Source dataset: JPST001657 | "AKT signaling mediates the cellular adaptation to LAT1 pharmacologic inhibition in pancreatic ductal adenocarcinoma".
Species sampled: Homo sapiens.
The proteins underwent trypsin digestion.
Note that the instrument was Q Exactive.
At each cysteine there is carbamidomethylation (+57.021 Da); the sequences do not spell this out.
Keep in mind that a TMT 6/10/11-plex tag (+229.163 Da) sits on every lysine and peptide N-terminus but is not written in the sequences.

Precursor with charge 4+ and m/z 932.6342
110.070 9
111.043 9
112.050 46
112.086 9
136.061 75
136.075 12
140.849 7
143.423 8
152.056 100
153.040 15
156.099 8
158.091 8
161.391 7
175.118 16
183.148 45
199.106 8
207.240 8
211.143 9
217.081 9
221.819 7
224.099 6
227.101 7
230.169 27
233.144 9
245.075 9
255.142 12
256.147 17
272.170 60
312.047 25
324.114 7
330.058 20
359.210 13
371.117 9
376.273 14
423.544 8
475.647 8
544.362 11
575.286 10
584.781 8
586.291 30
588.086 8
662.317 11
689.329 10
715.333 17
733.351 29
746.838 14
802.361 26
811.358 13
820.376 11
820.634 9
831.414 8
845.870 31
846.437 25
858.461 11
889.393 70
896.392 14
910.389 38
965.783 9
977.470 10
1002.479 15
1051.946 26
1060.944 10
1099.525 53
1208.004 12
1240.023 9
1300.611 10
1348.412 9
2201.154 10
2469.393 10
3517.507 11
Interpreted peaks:
| m/z | ion |
|---|---|
| 175.118 | y1 |
| 272.170 | y2 |
| 586.291 | y5 |
| 715.333 | y6 |
| 802.361 | y7 |
| 889.393 | y8 |
| 1002.479 | y9 |
| 1099.525 | y10 |
| 359.210 | b1 |
| 575.286 | b3 |
| 662.317 | b4 |
| 733.351 | b5 |
| 846.437 | b6 |
| 977.470 | b7 |
| 689.329 | b10^2+ |
| 746.838 | b11^2+ |
| 811.358 | b12^2+ |
| 158.091 | y1-17 |
| 255.142 | y2-17 |
| 584.781 | y11-98^2+ |
| 845.870 | b13-98^2+ |
| 910.389 | b14-98^2+ |
| 1060.944 | b17-98^2+ |
| 183.148 | int(PI-28) |
| 199.106 | int(EP-28) |
| 211.143 | int(PI) |
| 217.081 | int(SE) |
| 227.101 | int(EP) |
| 245.075 | int(ED) |
| 112.086 | imm. R-17 |
| 230.169 | cleaved tag |
Candidates: {"ESESALMEDRDES(ph)EVSDEGGS(ph)PISSEGQEPR": "fairly confident", "ESESALMEDRDES(ph)EVS(ph)DEGGSPISSEGQEPR": "doubtful"}
Mods: phosphorylation on S13 and phosphorylation on S21 | Error: +2.9 ppm | Organism: Homo sapiens | Order taken from the database: S2-E3, E8-R10, S13-S21, G27-E29